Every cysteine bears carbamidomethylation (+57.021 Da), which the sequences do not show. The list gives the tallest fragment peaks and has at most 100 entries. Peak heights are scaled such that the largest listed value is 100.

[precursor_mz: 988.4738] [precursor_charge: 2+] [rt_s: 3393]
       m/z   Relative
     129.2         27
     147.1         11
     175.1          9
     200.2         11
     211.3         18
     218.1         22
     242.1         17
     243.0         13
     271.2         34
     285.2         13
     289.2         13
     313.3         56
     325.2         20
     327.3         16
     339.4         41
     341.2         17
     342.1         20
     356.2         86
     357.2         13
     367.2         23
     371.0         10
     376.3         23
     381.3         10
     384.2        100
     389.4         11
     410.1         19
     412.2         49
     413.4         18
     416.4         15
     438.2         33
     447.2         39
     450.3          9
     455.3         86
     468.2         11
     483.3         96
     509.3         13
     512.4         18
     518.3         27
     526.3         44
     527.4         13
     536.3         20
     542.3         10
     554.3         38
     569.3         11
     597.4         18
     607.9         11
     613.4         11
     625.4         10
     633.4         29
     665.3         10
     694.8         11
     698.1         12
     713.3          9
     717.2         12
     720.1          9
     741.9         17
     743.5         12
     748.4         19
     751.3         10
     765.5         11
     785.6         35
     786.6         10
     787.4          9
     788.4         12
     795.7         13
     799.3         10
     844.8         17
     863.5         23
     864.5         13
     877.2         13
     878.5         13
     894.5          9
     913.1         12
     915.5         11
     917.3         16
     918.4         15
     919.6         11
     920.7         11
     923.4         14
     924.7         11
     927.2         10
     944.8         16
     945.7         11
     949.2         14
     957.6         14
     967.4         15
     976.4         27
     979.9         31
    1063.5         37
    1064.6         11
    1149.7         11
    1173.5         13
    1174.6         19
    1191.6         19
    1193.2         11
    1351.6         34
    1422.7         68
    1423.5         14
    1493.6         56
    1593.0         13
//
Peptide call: AAAGLVAACQSLDDDAASAAK
Certainty: high
Modified residues: only the fixed ones
Elemental formula: C80H134N24O32S
Share of listed intensity explained: 54%
Bond coverage: 17 of 20
Neutral mass: 1974.933 Da
Residues whose order the peaks leave open: A1-G4
Peak annotations: y1-H2O at 129.2 | y1 at 147.1 | y2-H2O at 200.2 | y2 at 218.1 | b4 at 271.2 | y3 at 289.2 | a5 at 356.2 | y4 at 376.3 | b5 at 384.2 | y5 at 447.2 | a6 at 455.3 | b6 at 483.3 | y6 at 518.3 | a7 at 526.3 | b7-H2O at 536.3 | b7 at 554.3 | a8 at 597.4 | b8 at 625.4 | y7 at 633.4 | y8 at 748.4 | b9 at 785.6 | b9 M+1 at 786.6 | y9 at 863.5 | y9 M+1 at 864.5 | y10 at 976.4 | precursor-H2O++ at 979.9 | y11 at 1063.5 | y11 M+1 at 1064.6 | y12-H2O at 1173.5 | y12-NH3 at 1174.6 | y12 at 1191.6 | y13 at 1351.6 | y14 at 1422.7 | y14 M+1 at 1423.5 | y15 at 1493.6

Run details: In terms of species, the sample is from Methylorubrum extorquens PA1. Recorded for this sample: strain: PA1; material: bacterial cells. The peptides result from digestion with trypsin. Mass spectrometer: Orbitrap Fusion. Fragmentation method: HCD. Fragment masses are of low resolution, good to about 0.5 m/z.